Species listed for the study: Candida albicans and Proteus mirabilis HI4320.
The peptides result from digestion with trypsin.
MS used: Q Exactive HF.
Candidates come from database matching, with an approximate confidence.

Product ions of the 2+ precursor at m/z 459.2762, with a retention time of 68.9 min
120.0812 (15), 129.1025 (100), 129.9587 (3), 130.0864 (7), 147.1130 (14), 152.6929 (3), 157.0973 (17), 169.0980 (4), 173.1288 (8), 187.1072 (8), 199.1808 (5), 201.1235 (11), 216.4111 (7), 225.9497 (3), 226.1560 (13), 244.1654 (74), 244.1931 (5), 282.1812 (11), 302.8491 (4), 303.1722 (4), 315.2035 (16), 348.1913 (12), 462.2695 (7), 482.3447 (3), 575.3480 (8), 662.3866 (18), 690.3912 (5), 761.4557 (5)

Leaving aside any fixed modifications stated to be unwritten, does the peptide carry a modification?
The answer is no.

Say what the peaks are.
147.11: y1 +K
244.17: y2 +P
315.20: y3 +A
462.27: y4 +F
662.39: y6 +SL
761.46: y7 +V
157.10: b2 +GV
130.09: y1-NH3
226.16: y2-H2O
129.10: a2
169.10: AP internal
173.13: SL-CO internal
187.11: VS internal
201.12: SL internal
348.19: SLF internal
120.08: imm F

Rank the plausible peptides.
GVVSLFAPK (99%)

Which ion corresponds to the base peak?
Peak m/z 129.1025 -> a2: the first 2 residues (GV), charge 1+, minus CO.

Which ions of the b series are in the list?
b2.

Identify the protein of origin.
Plasmid ATP-dependent helicase (PMI2480, B4EWU7, Proteus mirabilis), residues 720 to 728.